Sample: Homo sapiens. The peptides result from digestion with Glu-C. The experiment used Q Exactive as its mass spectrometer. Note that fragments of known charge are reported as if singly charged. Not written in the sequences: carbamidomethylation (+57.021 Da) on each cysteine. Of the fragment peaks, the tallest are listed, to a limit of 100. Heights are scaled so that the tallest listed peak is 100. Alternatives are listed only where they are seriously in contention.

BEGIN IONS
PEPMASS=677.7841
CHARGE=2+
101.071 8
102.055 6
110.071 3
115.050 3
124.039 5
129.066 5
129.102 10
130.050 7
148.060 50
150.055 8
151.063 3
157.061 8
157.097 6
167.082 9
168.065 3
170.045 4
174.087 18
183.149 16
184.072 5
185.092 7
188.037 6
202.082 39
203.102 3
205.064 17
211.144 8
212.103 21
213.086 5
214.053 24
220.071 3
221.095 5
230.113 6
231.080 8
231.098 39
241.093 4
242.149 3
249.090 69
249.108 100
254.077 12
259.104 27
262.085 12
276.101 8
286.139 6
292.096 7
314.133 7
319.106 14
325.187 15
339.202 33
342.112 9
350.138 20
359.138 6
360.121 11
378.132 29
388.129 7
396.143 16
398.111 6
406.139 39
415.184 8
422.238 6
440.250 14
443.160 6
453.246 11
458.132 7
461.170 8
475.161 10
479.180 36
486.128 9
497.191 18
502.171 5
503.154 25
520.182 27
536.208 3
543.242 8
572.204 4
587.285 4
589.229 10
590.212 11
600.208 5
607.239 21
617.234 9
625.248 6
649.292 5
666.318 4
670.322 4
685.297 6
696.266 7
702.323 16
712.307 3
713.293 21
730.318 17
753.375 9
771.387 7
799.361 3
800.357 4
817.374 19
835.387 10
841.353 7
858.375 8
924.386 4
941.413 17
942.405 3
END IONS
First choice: NSGM[Oxidation]NPIQTM[Oxidation]TE 99%
Elemental formula: C52H87N15O23S2
Precursor mass error: -0.3 ppm
Explained intensity: 76%
Bonds covered: 10 of 11
Protein: T-complex protein 1 subunit epsilon (CCT5, P48643)
Residues: 465-476
Protein's organism: Homo sapiens
Neutral mass: 1353.554 Da
Order not fixed by the main ion series: N1-S2
Fragment ions:
ion	m/z
immonium Q	101.071
immonium E	102.055
y1-H2O	130.050
y1	148.060
a2	174.087
int. PI-CO	183.149
b2-H2O	184.072
b2	202.082
int. GM[Oxidation]	205.064
int. PI	211.144
int. NP	212.103
int. TM[Oxidation]-CO	221.095
int. QT	230.113
int. TM[Oxidation]-H2O	231.080
y2-H2O	231.098
b3-H2O	241.093
int. IQ	242.149
int. TM[Oxidation]	249.090
y2	249.108
b3	259.104
int. M[Oxidation]N	262.085
int. SGM[Oxidation]	292.096
int. GM[Oxidation]N	319.106
int. NPI	325.187
int. PIQ	339.202
int. TM[Oxidation]T	350.138
int. M[Oxidation]NP	359.138
y3-H2O	378.132
b4-H2O	388.129
y3	396.143
b4	406.139
int. PIQT	440.250
int. NPIQ	453.246
y4-H2O	479.180
y4	497.191
b5-H2O	502.171
b5-NH3	503.154
b5	520.182
int. PIQTM[Oxidation]	587.285
b6-NH3	600.208
y5-H2O	607.239
b6	617.234
y5	625.248
b7-CH4SO	666.318
a7	702.323
b7-H2O	712.307
b7-NH3	713.293
b7	730.318
y7-CH4SO	771.387
y7-H2O	817.374
y7	835.387
b8-NH3	841.353
b8	858.375
b9-H2O	941.413
b9-NH3	942.405